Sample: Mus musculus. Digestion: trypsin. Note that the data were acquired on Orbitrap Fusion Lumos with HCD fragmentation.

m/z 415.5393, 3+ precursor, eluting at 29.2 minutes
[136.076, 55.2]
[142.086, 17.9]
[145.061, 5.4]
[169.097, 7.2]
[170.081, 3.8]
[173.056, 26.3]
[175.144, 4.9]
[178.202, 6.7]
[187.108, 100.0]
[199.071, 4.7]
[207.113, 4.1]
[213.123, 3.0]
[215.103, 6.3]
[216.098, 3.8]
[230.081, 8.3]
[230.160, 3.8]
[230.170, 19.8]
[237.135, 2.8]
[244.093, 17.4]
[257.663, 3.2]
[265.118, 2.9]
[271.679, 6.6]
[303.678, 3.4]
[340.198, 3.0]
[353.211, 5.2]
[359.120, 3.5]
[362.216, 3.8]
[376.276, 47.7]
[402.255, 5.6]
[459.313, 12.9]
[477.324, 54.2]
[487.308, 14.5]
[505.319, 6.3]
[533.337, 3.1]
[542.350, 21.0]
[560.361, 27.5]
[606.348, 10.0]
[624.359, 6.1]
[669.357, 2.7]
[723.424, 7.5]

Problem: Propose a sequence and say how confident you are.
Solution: DVDGAYM(ox)TK(tmt)
Confidence in the match: almost certain, 98%

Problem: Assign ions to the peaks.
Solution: 376.28 [y1]; 477.32 [y2]; 624.36 [y3]; 215.10 [b2]; 459.31 [y2-H2O]; 230.16 [y2-H2O^2]; 560.36 [y3-CH4SO]; 606.35 [y3-H2O]; 303.68 [y3-H2O^2]; 723.42 [y4-CH4SO]; 187.11 [a2]; 145.06 [internal-DG-CO]; 173.06 [internal-DG]; 244.09 [internal-DGA]; 136.08 [Imm-Y]; 230.17 [intact tag]

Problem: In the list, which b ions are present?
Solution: b2.

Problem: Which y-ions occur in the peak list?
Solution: y1, y2 and y3.

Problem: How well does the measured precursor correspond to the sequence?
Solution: A theoretical m/z of 415.5392 puts the error at +0.3 ppm.